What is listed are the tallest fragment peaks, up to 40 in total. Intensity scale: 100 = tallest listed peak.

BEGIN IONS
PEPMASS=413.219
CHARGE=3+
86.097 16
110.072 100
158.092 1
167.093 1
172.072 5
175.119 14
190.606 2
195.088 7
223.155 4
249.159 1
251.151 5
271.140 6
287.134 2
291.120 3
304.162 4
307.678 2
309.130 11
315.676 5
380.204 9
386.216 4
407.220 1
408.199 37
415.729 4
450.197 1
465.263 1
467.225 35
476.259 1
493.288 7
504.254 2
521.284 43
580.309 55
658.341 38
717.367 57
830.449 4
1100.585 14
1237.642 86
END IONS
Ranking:
  HGNVLHLYER | 99%
Elemental formula: C55H84N18O15
Calculated monoisotopic mass: 1236.6364 Da
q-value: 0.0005
Precursor neutral mass: 1236.635 Da
Residues the ladder does not order: none
Labelled peaks: 175.119 [y1], 304.162 [y2], 467.225 [y3], 580.309 [y4], 717.367 [y5], 830.449 [y6], 415.729 [y6++], 465.263 [y7++], 1100.585 [y9], 195.088 [b2], 309.130 [b3], 408.199 [b4], 521.284 [b5], 658.341 [b6], 386.216 [b7++], 158.092 [y1-NH3], 287.134 [y2-NH3], 450.197 [y3-NH3], 291.120 [b3-H2O], 504.254 [b5-NH3], 167.093 [a2], 380.204 [a4], 493.288 [a5], 407.220 [p-H2O+++], 1237.642 [p], 172.072 [int GN], 223.155 [int LH-CO], 251.151 [int LH], 271.140 [int GNV], 86.097 [L/I immonium], 110.072 [H immonium]

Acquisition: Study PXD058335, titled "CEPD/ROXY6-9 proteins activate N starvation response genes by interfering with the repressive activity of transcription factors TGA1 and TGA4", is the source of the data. Taxonomy: Arabidopsis thaliana. Sample details: strain: Col-0; material: root; treatment: biotin 150 µM, 1 h; extract: streptavidin pull-down of biotinylated proteins. The proteins underwent trypsin digestion. Spectrometer: Q Exactive HF. Note that fragments of known charge are reported as if singly charged.